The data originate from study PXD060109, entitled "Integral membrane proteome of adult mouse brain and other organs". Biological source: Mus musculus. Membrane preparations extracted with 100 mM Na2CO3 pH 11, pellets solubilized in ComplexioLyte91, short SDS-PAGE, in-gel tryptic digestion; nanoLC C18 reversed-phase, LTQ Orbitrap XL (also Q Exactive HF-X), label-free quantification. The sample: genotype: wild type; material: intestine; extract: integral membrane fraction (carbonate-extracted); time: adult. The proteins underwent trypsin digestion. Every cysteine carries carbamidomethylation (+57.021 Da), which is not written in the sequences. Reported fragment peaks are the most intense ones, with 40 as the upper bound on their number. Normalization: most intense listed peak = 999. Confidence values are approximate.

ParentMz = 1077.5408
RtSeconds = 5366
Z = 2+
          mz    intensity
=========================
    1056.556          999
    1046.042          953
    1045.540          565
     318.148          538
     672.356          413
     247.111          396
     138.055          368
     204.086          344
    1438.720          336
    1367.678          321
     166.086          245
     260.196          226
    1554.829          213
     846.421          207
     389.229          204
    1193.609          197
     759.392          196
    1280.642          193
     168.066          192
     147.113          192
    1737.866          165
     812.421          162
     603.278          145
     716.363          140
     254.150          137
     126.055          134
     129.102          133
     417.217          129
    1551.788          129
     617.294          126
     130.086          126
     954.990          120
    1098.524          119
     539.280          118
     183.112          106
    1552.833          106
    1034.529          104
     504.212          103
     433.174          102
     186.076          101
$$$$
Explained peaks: y1 +K at 147.113, y2 +I at 260.196, y6 at 672.356, y7 +S at 759.392, y8 +S at 846.421, y10 +PL at 1056.556, y11 +H at 1193.609, y12 +S at 1280.642, y13 +S at 1367.678, y14 +A at 1438.720, y15 +L at 1551.788, y17 +DA at 1737.866, b2 +VM[Oxidation] at 247.111, b3 +A at 318.148, b4 +V at 417.217, b6 +DA at 603.278, b7 +L at 716.363, b11 at 1098.524, y1-H2O at 129.102, y1-NH3 at 130.086, b2-CH4SO at 183.112, b3-CH4SO at 254.150, b6-CH4SO at 539.280, b11-CH4SO at 1034.529, precursor-CH4SO++ at 1045.540, int M[Oxidation]AVD at 433.174, precursor-CH4SO++ isotope at 1046.042
Interpretation: VM[Oxidation]AVDALASSHPLSSPADEIK
Confidence: 99%
Calculated mass: 2153.0674 Da | Intensity explained: 75% | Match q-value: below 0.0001 | Protein: Aminopeptidase N (Anpep, P97449) | Taxon: Mus musculus | Observed mass: 2153.067 Da | Order not fixed by the main ion series: V1-M2, D5-A6, P12-L13, P16-E19